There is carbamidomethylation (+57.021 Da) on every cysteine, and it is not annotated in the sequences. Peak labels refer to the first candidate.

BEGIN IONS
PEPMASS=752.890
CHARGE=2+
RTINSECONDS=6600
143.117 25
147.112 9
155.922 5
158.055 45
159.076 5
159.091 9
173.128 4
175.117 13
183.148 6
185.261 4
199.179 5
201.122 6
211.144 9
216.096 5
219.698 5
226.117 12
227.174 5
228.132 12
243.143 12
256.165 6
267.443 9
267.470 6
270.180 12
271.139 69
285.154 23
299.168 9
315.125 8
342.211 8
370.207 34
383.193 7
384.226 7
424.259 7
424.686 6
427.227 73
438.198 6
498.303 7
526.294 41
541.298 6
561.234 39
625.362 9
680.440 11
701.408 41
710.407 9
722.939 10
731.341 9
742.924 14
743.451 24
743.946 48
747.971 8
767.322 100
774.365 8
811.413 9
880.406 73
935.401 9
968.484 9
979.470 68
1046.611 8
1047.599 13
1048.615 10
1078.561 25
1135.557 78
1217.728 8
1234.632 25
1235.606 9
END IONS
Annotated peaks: b1 at 158.055, y1 at 175.117, a2 at 243.143, int VGV at 256.165, int IVG at 270.180, b2 at 271.139, a3 at 342.211, b3 at 370.207, b4 at 427.227, a5 at 498.303, b5 at 526.294, b6 at 625.362, y6 at 767.322, y7 at 880.406, y8 at 979.470, y10 at 1135.557, y11 at 1234.632
Peptide call: [Carbamyl]-NIVGVVLGCNNFR, probability 0.99
Chemical formula: C64H105N21O19S
Theoretical neutral mass: 1503.7616 Da
Share of listed intensity explained: 55%
Protein match: Methionine synthase (MTR, Q99707)
Protein positions: 790-802
Measured neutral mass: 1503.765 Da

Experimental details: The sample derives from Homo sapiens. Sample details: strain: NB4; material: cells; medium: RPMI-1640; method: label-free nanoLC-MS/MS, Q Exactive, Top10 HCD. The proteins underwent trypsin digestion. Precursors were fragmented using HCD.